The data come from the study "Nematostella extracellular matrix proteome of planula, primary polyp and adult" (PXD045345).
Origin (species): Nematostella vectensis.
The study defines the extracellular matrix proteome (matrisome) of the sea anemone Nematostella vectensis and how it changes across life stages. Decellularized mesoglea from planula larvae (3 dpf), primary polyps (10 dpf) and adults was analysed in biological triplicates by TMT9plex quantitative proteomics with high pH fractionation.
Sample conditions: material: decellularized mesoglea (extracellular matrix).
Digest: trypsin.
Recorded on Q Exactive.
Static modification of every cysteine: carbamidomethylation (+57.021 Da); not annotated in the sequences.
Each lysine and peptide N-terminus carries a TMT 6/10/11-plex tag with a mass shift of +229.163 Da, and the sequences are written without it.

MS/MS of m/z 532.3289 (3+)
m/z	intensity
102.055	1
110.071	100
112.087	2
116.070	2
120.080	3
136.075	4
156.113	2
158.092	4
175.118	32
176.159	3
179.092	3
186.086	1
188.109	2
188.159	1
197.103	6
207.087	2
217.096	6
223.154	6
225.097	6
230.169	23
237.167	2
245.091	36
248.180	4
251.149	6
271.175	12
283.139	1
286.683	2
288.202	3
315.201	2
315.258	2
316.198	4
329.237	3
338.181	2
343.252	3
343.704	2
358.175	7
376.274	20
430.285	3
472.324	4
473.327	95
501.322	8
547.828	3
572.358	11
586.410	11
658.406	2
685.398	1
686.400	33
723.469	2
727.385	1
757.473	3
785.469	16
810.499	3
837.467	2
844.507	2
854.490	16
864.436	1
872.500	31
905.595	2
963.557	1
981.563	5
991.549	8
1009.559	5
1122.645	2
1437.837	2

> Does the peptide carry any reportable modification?
None to report.

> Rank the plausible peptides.
LSAANVSHLPK [99%]

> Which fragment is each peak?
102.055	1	unassigned
110.071	100	imm H
112.087	2	unassigned
116.070	2	unassigned
120.080	3	unassigned
136.075	4	unassigned
156.113	2	unassigned
158.092	4	internal AN-CO
175.118	32	unassigned
176.159	3	unassigned
179.092	3	unassigned
186.086	1	internal AN
188.109	2	unassigned
188.159	1	unassigned
197.103	6	internal SH-CO
207.087	2	internal SH-H2O
217.096	6	unassigned
223.154	6	internal HL-CO
225.097	6	internal SH
230.169	23	whole tag
237.167	2	y2^2
245.091	36	unassigned
248.180	4	unassigned
251.149	6	internal HL
271.175	12	unassigned
283.139	1	unassigned
286.683	2	unassigned
288.202	3	unassigned
315.201	2	unassigned
315.258	2	a1
316.198	4	unassigned
329.237	3	unassigned
338.181	2	internal SHL
343.252	3	b1
343.704	2	unassigned
358.175	7	unassigned
376.274	20	y1
430.285	3	b2
472.324	4	unassigned
473.327	95	y2
501.322	8	b3
547.828	3	y8^2
572.358	11	b4
586.410	11	y3
658.406	2	a5
685.398	1	unassigned
686.400	33	b5
723.469	2	y4
727.385	1	unassigned
757.473	3	a6
785.469	16	b6
810.499	3	y5
837.467	2	unassigned
844.507	2	a7
854.490	16	b7-H2O
864.436	1	unassigned
872.500	31	b7
905.595	2	unassigned
963.557	1	unassigned
981.563	5	a8
991.549	8	b8-H2O
1009.559	5	b8
1122.645	2	b9
1437.837	2	unassigned